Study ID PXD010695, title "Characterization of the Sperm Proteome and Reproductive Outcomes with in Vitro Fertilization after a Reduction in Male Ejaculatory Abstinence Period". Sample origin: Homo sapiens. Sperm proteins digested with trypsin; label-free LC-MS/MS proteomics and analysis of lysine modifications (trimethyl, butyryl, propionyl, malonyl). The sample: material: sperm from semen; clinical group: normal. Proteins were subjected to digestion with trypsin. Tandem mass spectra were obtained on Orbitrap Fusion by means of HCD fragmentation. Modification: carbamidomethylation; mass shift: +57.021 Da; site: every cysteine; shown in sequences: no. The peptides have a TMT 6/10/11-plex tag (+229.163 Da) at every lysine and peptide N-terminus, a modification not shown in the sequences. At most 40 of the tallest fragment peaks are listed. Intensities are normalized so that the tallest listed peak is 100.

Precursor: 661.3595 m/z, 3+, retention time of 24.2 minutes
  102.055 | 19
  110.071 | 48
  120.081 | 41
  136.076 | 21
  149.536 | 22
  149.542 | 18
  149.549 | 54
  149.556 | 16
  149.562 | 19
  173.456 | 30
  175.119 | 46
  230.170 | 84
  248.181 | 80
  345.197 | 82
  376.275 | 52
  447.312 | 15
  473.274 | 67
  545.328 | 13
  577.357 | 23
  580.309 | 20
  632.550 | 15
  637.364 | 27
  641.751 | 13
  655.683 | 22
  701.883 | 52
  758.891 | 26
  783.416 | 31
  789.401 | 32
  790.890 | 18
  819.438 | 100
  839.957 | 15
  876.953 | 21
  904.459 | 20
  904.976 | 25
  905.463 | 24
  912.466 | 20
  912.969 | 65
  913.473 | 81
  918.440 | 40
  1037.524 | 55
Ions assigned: 175.119 y1; 580.309 y4; 1037.524 y8; 819.438 y11++; 345.197 b1; 473.274 b4++; 637.364 b7++; 701.883 b8++; 783.416 b9++; 839.957 b10++; 655.683 prec-NH3+++; 102.055 imm(E); 136.076 imm(Y); 230.170 intact tag
Candidate peptides:
  N(+0.98)KQDSLQEYLER: confident
Modified residues: deamidation on N1; Elemental formula: C80[13C]8H142N20[15N]2O29; Calculated monoisotopic mass: 1981.0522 Da; Error: +2.2 ppm; Intensity explained: 43%; Stretches of unproven order: K2-D4, S5-Q7